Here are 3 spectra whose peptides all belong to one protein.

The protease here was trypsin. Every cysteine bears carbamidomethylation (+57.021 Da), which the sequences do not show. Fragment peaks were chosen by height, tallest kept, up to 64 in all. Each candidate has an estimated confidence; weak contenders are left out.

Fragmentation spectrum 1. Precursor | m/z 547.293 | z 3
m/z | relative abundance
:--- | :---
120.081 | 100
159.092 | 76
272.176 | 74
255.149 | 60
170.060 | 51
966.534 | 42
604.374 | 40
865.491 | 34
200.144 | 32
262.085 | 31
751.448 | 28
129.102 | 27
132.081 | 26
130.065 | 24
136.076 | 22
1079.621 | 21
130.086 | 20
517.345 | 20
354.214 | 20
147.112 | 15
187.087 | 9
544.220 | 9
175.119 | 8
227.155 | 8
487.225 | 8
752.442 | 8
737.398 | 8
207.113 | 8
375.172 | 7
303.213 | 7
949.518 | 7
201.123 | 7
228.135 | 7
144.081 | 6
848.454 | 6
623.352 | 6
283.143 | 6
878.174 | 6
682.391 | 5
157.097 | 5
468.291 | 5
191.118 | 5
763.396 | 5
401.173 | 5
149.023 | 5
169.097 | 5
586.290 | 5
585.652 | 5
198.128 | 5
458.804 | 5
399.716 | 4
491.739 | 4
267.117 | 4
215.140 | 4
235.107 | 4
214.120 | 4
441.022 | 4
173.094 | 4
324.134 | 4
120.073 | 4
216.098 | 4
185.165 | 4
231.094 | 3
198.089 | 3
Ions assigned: 120.081 is F immonium | 129.102 is y1-H2O | 130.086 is y1-NH3 | 147.112 is y1 | 159.092 is W immonium | 198.089 is internal TN-H2O | 207.113 is internal FS-CO | 215.140 is internal LT | 216.098 is internal TN | 228.135 is internal LGG | 235.107 is internal FS | 262.085 is internal GGM[Oxidation] | 272.176 is a2 | 303.213 is y2 | 375.172 is internal LGGM[Oxidation] | 517.345 is y4 | 604.374 is y5 | 751.448 is y6 | 848.454 is y7-NH3 | 865.491 is y7 | 949.518 is y8-NH3 | 966.534 is y8 | 1079.621 is y9
Matches: {"WLGGM[Oxidation]LTNFSTIRK": 0.99}

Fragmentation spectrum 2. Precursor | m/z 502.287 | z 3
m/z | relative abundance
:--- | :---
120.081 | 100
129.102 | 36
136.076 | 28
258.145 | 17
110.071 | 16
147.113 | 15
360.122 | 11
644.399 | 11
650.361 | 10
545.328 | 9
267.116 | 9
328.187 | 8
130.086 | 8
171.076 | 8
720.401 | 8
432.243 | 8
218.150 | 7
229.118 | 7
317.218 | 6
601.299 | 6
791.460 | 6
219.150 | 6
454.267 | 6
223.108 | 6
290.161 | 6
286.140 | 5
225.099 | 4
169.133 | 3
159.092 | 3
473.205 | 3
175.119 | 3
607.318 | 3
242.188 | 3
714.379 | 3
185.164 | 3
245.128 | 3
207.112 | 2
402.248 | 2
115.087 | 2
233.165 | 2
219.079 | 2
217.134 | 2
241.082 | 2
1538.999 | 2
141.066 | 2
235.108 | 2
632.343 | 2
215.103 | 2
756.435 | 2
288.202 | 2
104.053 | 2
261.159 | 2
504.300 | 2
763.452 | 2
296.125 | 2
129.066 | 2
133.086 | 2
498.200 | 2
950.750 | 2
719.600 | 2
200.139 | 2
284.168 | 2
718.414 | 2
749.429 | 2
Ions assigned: 104.053 is M immonium | 120.081 is F immonium | 129.102 is y1-H2O | 130.086 is y1-NH3 | 147.113 is y1 | 200.139 is y2-H2O | 215.103 is internal DV | 218.150 is y2 | 229.118 is internal ID | 233.165 is internal IF-CO | 242.188 is b2 | 261.159 is internal IF | 286.140 is internal DVA | 317.218 is y3 | 328.187 is internal VID | 360.122 is internal PDM[Oxidation] | 432.243 is y4 | 454.267 is b4 | 473.205 is internal IPDM[Oxidation] | 545.328 is y5 | 601.299 is b5 | 632.343 is y11++ | 644.399 is y6 | 714.379 is b6 | 791.460 is y7
Matches: {"KIPDM[Oxidation]IFVIDVAK": 0.99}

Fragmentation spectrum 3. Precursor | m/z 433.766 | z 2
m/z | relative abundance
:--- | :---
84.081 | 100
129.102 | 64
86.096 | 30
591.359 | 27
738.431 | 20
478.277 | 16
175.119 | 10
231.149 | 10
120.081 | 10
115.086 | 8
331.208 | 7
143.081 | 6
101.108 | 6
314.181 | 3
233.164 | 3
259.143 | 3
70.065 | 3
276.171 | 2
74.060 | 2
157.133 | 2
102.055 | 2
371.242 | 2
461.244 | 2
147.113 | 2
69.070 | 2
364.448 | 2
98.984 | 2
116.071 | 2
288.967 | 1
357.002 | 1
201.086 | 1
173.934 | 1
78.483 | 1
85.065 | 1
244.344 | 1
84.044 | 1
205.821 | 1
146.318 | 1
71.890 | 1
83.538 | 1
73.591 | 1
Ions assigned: 84.081 is K-NH3 immonium | 86.096 is L/I immonium | 101.108 is a1 | 120.081 is F immonium | 175.119 is y1 | 259.143 is b2-NH3 | 276.171 is b2 | 314.181 is y3-NH3 | 331.208 is y3 | 371.242 is b3-H2O | 478.277 is y4 | 591.359 is y5 | 738.431 is y6
Matches: {"KFIFGVR": 0.99}

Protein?
Small ribosomal subunit protein uS2 (rpsB, P56009, Helicobacter pylori).

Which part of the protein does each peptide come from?
KFIFGVR (27-33), WLGGMLTNFSTIRK (94-107), KIPDMIFVIDVAK (154-166).

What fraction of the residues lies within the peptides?
Residue count: 34 covered of 264 total (13%).